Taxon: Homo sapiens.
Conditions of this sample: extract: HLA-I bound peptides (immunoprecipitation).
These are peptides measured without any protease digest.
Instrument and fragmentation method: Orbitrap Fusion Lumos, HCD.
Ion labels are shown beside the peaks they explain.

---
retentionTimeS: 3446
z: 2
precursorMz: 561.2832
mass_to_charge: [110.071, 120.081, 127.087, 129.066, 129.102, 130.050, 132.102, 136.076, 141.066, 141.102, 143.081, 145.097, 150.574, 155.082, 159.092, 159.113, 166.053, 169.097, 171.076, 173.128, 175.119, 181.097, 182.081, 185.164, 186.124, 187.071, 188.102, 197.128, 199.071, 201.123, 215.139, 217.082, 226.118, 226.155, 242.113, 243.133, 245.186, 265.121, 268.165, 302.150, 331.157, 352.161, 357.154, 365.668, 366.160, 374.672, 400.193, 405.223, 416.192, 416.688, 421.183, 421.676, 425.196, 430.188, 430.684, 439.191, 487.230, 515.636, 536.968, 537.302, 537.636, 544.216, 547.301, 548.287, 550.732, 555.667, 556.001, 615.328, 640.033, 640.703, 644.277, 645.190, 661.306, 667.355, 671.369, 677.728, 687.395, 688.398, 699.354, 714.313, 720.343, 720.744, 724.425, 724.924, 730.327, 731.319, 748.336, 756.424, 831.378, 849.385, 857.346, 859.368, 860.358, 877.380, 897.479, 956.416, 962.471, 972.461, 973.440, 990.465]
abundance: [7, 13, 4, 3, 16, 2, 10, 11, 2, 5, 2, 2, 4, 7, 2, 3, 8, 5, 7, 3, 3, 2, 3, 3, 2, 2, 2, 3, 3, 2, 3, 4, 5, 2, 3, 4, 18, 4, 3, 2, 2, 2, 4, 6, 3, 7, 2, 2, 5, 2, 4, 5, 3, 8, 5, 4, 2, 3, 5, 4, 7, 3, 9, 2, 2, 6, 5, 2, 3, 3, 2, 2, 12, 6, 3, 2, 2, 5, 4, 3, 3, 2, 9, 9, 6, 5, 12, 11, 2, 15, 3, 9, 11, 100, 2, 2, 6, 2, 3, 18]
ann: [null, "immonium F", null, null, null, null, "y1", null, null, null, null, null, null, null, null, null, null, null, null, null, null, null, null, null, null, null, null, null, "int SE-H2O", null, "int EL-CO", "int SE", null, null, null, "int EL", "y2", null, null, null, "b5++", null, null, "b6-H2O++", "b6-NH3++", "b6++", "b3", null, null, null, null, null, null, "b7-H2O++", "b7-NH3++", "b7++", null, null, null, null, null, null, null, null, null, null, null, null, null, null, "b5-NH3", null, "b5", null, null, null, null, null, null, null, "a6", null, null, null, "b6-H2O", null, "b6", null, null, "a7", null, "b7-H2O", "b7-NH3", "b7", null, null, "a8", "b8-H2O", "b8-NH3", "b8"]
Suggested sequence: QRDFNSELL
Match confidence: 99%
Chemical formula: C48H76N14O17; Explained intensity: 50%; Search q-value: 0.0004; From protein: Mediator of RNA polymerase II transcription subunit 17 (MED17, Q9NVC6); Position in protein: 180-188; Residues whose order the peaks leave open: Q1-D3, F4-N5